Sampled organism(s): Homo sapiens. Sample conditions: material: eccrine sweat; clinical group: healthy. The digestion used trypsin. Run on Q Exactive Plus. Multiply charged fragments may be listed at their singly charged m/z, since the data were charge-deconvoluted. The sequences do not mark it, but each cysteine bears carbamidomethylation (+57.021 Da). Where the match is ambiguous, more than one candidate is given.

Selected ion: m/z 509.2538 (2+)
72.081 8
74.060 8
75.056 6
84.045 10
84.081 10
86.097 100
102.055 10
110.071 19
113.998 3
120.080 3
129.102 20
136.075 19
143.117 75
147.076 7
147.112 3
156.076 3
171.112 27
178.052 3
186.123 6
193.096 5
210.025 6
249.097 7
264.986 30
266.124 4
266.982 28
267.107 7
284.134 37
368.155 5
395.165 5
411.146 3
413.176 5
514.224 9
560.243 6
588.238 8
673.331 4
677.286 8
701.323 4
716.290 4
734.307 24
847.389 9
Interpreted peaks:
74.060	T immonium
84.045	E-H2O immonium
86.097	L/I immonium
102.055	E immonium
110.071	H immonium
136.075	Y immonium
143.117	a2
147.076	y1
171.112	b2
266.124	y2-H2O
267.107	y2-NH3
284.134	y2
368.155	internal-TEH
395.165	y3-H2O
413.176	y3
514.224	y4
677.286	y5
716.290	y6-H2O
734.307	y6
847.389	y7
Putative peptide: GILGYTEHQ - 0.99
Modified residues: none
Share of listed intensity explained: 70%
Backbone bonds with an ion: 7 of 8
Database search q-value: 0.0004
Neutral mass: 1016.493 Da
Residues the ladder does not order: G1-I2